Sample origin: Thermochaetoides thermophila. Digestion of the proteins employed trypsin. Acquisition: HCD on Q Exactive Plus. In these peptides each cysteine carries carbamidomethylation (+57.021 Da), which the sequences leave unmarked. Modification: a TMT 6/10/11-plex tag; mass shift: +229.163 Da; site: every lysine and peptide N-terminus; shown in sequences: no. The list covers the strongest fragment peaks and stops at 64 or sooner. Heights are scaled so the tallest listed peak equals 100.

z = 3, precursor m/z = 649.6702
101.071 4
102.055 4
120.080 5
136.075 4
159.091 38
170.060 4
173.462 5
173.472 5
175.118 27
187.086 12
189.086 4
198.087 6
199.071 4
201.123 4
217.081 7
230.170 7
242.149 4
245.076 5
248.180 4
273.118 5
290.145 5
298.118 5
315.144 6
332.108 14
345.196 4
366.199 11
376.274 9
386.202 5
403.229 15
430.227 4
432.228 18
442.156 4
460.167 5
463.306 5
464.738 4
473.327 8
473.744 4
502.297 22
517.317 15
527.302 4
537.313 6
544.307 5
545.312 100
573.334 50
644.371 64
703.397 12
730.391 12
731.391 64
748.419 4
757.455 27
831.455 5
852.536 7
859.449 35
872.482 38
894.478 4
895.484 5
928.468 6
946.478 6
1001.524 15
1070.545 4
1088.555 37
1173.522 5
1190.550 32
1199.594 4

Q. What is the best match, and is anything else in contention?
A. DSLWQSEDLAAVIDR - 99%

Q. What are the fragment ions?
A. imm(Q) = 101.071; imm(E) = 102.055; imm(W) = 159.091; y(1) = 175.118; int(SE-CO) = 189.086; int(SE-H2O) = 199.071; int(SL) = 201.123; int(SE) = 217.081; cleaved tag = 230.170; int(AAV) = 242.149; int(ED) = 245.076; y(2)-NH3 = 273.118; y(2) = 290.145; int(WQ) = 315.144; int(SED) = 332.108; b(1) = 345.196; y(3)-NH3 = 386.202; y(3) = 403.229; b(2) = 432.228; int(QSED) = 460.167; y(4) = 502.297; a(3) = 517.317; b(3)-H2O = 527.302; b(3) = 545.312; y(5) = 573.334; y(6) = 644.371; a(4) = 703.397; b(4) = 731.391; y(7) = 757.455; a(5) = 831.455; b(5) = 859.449; y(8) = 872.482; b(6)-H2O = 928.468; b(6) = 946.478; y(9) = 1001.524; y(10)-H2O = 1070.545; y(10) = 1088.555; b(8)-NH3 = 1173.522; b(8) = 1190.550; y(11)-NH3 = 1199.594

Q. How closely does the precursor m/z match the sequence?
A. The calculated m/z comes out at 649.6722, for an error of -3.1 ppm.

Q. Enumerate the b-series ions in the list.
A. b1, b2, b3, b4, b5, b6 and b8.